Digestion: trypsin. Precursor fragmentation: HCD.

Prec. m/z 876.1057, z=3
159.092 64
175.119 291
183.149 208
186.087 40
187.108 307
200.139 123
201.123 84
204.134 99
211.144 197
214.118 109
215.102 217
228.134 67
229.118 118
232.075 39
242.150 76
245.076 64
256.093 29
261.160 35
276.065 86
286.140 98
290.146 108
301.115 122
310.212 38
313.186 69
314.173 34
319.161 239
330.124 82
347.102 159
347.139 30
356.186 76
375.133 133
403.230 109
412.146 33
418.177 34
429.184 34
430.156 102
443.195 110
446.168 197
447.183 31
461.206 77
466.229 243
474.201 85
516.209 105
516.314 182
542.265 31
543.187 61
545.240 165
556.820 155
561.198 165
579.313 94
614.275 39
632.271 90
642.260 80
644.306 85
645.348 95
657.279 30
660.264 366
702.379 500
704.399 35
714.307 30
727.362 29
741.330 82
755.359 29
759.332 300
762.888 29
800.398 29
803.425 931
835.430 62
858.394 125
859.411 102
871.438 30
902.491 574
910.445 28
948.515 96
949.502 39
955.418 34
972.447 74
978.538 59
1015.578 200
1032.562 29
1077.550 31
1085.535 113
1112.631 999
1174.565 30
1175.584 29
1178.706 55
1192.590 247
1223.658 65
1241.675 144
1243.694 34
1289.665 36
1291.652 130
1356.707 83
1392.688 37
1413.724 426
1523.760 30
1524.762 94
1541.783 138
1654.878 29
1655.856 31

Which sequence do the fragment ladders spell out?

The neutral mass of the precursor (m/z 876.1057, 3+) is 2625.295 Da.

y ions: C-terminus first, starting mass water plus a proton (19.018):
y1 175.119: +156.101 = R
y2 290.146: +115.027 = D
y3 403.230: +113.084 = L/I
y4 516.314: +113.084 = L/I
y5 645.348: +129.034 = E
y6 702.379: +57.031 = G
y7 803.425: +101.046 = T
y8 902.491: +99.066 = V
y9 1015.578: +113.087 = L/I
y10 1112.631: +97.053 = P
y11 1241.675: +129.044 = E
y12 1356.707: +115.032 = D
y13 1413.724: +57.017 = G
y14 1541.783: +128.059 = Q
y15 1654.878: +113.095 = L/I
Last y -> MH+ (whole peptide): 971.42 = a gap, not read here

Stepping through the b ions from the N-terminus, beginning from a proton (1.007):
b2 215.102: +214.095 = possibly D + V (order not shown)
b3 286.140: +71.038 = A
b4 446.168: +160.028 = C(+57.02)
b5 561.198: +115.030 = D
b6 660.264: +99.066 = V
b7 759.332: +99.068 = V
b8 858.394: +99.062 = V
b9 972.447: +114.053 = N
b10 1085.535: +113.088 = L/I

These steps get as far as [214.095]AC(cam)DVVVNLQGDEPLVTGELLDR, leaving the gaps open. Read L as L or I.

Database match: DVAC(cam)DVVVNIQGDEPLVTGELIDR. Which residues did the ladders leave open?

- DV: calculated 214.095, observed 214.095
Its calculated mass is 2625.296 Da, and the precursor gives 2625.295.

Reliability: firm, 99%
Matched peaks:
175.119  y1
183.149  internal PL-CO
186.087  internal QG
187.108  a2
200.139  internal NI-CO
201.123  internal VT
211.144  internal PL
214.118  internal VN
215.102  b2
228.134  internal NI
229.118  internal ID
232.075  internal AC(cam)
242.150  internal IQ
245.076  internal DE
276.065  internal C(cam)D
286.140  b3
290.146  y2
301.115  internal QGD
310.212  internal PLV
313.186  internal VVN
314.173  y5-H2O 2+
347.102  internal AC(cam)D
375.133  internal C(cam)DV
403.230  y3
418.177  a4
430.156  internal QGDE
446.168  b4
474.201  internal C(cam)DVV
516.314  y4
543.187  b5-H2O
556.820  y10 2+
561.198  b5
632.271  a6
642.260  b6-H2O
645.348  y5
660.264  b6
702.379  y6
741.330  b7-H2O
759.332  b7
762.888  y14-NH3 2+
803.425  y7
858.394  b8
902.491  y8
955.418  b9-NH3
972.447  b9
1015.578  y9
1085.535  b10
1112.631  y10
1223.658  y11-H2O
1241.675  y11
1356.707  y12
1413.724  y13
1523.760  y14-H2O
1524.762  y14-NH3
1541.783  y14
1654.878  y15